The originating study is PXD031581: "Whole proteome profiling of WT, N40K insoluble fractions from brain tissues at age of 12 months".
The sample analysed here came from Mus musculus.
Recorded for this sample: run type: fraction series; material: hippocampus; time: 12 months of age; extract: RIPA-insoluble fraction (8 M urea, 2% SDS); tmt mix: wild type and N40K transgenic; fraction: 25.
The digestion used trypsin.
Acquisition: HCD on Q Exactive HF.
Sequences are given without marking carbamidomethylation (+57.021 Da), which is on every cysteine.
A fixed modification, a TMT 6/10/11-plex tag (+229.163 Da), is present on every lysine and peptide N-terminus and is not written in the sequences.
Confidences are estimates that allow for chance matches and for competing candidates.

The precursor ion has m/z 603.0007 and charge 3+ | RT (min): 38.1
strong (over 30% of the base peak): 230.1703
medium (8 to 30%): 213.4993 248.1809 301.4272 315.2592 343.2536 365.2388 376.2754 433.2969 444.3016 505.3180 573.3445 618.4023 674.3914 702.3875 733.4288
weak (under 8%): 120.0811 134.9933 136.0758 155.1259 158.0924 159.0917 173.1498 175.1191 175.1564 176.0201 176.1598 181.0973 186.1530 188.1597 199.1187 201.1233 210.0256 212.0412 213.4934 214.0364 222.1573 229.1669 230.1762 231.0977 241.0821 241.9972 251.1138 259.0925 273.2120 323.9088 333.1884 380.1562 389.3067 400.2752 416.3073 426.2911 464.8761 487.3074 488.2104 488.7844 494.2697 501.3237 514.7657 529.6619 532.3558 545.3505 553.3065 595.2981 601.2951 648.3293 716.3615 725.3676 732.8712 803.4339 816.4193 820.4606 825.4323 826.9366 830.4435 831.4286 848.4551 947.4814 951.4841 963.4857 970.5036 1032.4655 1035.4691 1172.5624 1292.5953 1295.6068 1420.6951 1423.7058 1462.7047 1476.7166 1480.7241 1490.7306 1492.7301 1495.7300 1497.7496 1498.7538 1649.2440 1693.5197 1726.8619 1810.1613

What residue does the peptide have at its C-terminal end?
That is lysine (K).

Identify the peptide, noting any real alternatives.
1) LTEEERSDLEK (0.99)

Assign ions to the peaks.
376.2754 y(1), 505.3180 y(2), 618.4023 y(3), 733.4288 y(4), 820.4606 y(5), 488.7844 y(6)^2, 553.3065 y(7)^2, 732.8712 y(10)^2, 343.2536 b(1), 444.3016 b(2), 573.3445 b(3), 702.3875 b(4), 831.4286 b(5), 494.2697 b(6)^2, 595.2981 b(8)^2, 716.3615 b(10)^2, 487.3074 y(2)-H2O, 803.4339 y(5)-NH3, 426.2911 b(2)-H2O, 970.5036 b(6)-NH3, 1172.5624 b(8)-NH3, 315.2592 a(1), 416.3073 a(2), 545.3505 a(3), 674.3914 a(4), 488.2104 internal ERSD, 230.1703 cleaved tag

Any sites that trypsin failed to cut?
The enzyme failed to cut after R6, giving a count of 1.

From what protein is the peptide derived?
Dystonin (Dst, Q91ZU6), residues 1505 to 1515.

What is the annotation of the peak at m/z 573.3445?
Identity of m/z 573.3445: b(3) - the first 3 residues (LTE), charge 1+.

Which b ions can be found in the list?
b1, b2, b3, b4, b5, b6, b8 and b10.